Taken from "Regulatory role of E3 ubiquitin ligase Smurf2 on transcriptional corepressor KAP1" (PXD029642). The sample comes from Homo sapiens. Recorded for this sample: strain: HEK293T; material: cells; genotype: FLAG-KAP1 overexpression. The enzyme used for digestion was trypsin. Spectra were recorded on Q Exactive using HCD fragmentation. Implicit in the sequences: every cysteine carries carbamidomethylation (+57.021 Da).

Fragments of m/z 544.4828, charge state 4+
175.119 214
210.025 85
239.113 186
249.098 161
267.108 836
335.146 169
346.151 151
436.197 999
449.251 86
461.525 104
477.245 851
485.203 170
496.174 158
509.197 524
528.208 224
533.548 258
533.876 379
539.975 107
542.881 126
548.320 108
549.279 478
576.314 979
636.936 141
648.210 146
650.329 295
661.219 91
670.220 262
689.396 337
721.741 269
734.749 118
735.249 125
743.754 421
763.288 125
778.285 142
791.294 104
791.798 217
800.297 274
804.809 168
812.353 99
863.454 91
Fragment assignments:
175.119: y1+ +R
335.146: y2+ +C
436.197: y3+ +T
549.279: y4+ +L
650.329: y5+ +T
670.220: y10++
743.754: y11++ +F
800.297: y12++ +L
267.108: b2+ +HE
477.245: b4+ +PL
576.314: b5+ +V
689.396: b6+ +L
763.288: b12++
661.219: y10-H2O++
734.749: y11-H2O++
735.249: y11-NH3++
791.294: y12-H2O++
791.798: y12-NH3++
249.098: b2-H2O+
346.151: b3-H2O+
804.809: b13-H2O++
239.113: a2+
449.251: a4+
548.320: a5+
539.975: parent-H2O++++
Proposed peptide: HEPLVLFCESCDTLTCR, carrying a potassium ion in place of a proton (+37.956 Da) at an undetermined site
Confidence in the match: good, 90%
Not ruled out: none
Protein match: Transcription intermediary factor 1-beta (TRIM28, Q13263); Location: 214-230